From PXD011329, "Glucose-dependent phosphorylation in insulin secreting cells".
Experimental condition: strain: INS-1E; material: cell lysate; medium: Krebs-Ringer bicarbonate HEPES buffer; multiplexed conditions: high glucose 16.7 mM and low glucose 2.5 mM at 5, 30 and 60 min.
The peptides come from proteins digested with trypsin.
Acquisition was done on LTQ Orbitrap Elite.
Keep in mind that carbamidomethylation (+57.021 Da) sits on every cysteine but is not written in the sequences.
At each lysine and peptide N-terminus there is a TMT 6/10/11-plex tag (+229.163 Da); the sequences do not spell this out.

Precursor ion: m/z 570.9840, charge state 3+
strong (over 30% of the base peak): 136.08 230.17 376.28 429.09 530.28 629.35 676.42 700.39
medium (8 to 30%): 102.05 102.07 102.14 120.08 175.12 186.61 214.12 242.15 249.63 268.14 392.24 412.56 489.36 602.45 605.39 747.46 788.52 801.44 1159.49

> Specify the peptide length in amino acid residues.
Number of residues: 14.

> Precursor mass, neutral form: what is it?
1709.930 Da [(m/z − 1.00728) × 3].

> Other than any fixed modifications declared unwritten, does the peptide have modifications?
Modifications to report: none.

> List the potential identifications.
NEGVATYAAAVLFR - very high

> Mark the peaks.
136.08: imm(Y)
230.17: intact tag
676.42: y6
530.28: b3
700.39: b5
629.35: b4
175.12: y1
747.46: y7
605.39: y5
120.08: imm(F)
801.44: b6

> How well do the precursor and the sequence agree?
By calculation the m/z is 570.9841, which means an error of -0.1 ppm.

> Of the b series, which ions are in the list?
b3, b4, b5 and b6.